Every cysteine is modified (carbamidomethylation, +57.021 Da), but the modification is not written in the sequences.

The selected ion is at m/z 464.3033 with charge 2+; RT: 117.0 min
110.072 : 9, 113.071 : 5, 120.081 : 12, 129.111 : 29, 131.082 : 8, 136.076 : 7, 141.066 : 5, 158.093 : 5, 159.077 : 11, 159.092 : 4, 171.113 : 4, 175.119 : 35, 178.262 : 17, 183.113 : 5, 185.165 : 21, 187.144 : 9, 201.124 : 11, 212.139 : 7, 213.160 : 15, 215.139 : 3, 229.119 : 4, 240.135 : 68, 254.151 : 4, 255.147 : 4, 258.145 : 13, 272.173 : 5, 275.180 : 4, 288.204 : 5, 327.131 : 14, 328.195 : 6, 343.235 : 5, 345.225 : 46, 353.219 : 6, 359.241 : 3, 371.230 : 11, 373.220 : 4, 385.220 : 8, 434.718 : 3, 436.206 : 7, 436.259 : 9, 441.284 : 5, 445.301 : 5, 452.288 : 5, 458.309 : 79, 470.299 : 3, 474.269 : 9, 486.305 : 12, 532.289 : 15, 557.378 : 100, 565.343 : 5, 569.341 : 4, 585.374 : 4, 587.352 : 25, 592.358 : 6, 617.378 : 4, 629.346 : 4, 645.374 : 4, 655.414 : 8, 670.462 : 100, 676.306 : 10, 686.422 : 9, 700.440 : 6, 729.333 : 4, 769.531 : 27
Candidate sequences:
* GTVLVLGLR: 0.99
Mass error: +0.8 ppm
Intensity explained: 66%
Bonds covered: 7 of 8
From protein: Membrane-anchored protein (redA, Q2K031)
Organism: Rhizobium etli
Stretches of unproven order: G1-T2
Peak labels:
110.072 : 9 [n/a], 113.071 : 5 [n/a], 120.081 : 12 [n/a], 129.111 : 29 [n/a], 131.082 : 8 [a2], 136.076 : 7 [n/a], 141.066 : 5 [b2-18], 158.093 : 5 [y1-17], 159.077 : 11 [b2], 159.092 : 4 [n/a], 171.113 : 4 [internal LG], 175.119 : 35 [y1], 178.262 : 17 [n/a], 183.113 : 5 [internal TV-18], 185.165 : 21 [internal VL-28], 187.144 : 9 [n/a], 201.124 : 11 [internal TV], 212.139 : 7 [n/a], 213.160 : 15 [internal VL], 215.139 : 3 [n/a], 229.119 : 4 [n/a], 240.135 : 68 [b3-18], 254.151 : 4 [n/a], 255.147 : 4 [n/a], 258.145 : 13 [b3], 272.173 : 5 [n/a], 275.180 : 4 [n/a], 288.204 : 5 [y2], 327.131 : 14 [n/a], 328.195 : 6 [y3-17], 343.235 : 5 [a4], 345.225 : 46 [y3], 353.219 : 6 [b4-18], 359.241 : 3 [n/a], 371.230 : 11 [b4], 373.220 : 4 [n/a], 385.220 : 8 [n/a], 434.718 : 3 [n/a], 436.206 : 7 [n/a], 436.259 : 9 [n/a], 441.284 : 5 [y4-17], 445.301 : 5 [n/a], 452.288 : 5 [b5-18], 458.309 : 79 [y4], 470.299 : 3 [b5], 474.269 : 9 [n/a], 486.305 : 12 [n/a], 532.289 : 15 [n/a], 557.378 : 100 [y5], 565.343 : 5 [n/a], 569.341 : 4 [n/a], 585.374 : 4 [n/a], 587.352 : 25 [n/a], 592.358 : 6 [n/a], 617.378 : 4 [n/a], 629.346 : 4 [n/a], 645.374 : 4 [n/a], 655.414 : 8 [n/a], 670.462 : 100 [y6], 676.306 : 10 [n/a], 686.422 : 9 [n/a], 700.440 : 6 [n/a], 729.333 : 4 [n/a], 769.531 : 27 [y7]

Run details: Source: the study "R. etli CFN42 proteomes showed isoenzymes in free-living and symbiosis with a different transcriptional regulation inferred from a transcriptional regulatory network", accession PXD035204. In terms of species, the sample is from Rhizobium etli CFN 42. Sample details: strain: CFN42; material: free-living cells; setting: free-living culture; time: 6 h growth; medium: minimal medium with ammonium chloride and succinate. The digestion used trypsin. Instrument and fragmentation method: LTQ, HCD.